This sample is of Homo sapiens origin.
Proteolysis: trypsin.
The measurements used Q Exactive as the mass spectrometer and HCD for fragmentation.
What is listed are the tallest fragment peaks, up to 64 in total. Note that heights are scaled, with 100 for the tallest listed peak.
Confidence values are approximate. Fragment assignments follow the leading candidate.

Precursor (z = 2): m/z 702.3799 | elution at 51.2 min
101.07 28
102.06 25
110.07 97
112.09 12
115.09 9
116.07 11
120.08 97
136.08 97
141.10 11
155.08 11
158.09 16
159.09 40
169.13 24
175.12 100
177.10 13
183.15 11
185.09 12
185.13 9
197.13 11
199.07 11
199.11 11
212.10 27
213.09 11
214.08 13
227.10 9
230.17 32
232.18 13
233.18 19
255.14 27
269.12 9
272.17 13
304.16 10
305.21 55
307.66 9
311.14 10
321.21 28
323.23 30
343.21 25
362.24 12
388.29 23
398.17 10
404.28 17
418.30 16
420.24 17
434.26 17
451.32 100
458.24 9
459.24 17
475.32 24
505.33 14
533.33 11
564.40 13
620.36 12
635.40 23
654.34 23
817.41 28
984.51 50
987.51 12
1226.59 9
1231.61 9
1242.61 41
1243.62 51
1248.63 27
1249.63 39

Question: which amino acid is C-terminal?
Arginine (R)

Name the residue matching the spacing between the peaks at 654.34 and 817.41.
The distance between the peaks is 163.07, which fits the residue mass of tyrosine (Y), 163.06.

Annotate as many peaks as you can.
[(175.12, "y1 +R"), (304.16, "y2 +E"), (984.51, "y8"), (420.24, "b1 +[TMTpro]-N[Deamidated]"), (654.34, "b3 +SF"), (817.41, "b4 +Y"), (987.51, "b6 +VA"), (158.09, "y1-NH3"), (398.17, "int(SFY)"), (102.06, "imm. E"), (112.09, "imm. R-NH3"), (120.08, "imm. F"), (136.08, "imm. Y"), (305.21, "cleaved tag")]

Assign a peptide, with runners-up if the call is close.
[TMTpro]-N[Deamidated]SFYVALER [99%]

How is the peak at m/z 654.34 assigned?
The m/z 654.34 peak is b3, meaning the first 3 residues (NSF), charge 1+.

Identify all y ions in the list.
y1, y2 and y8.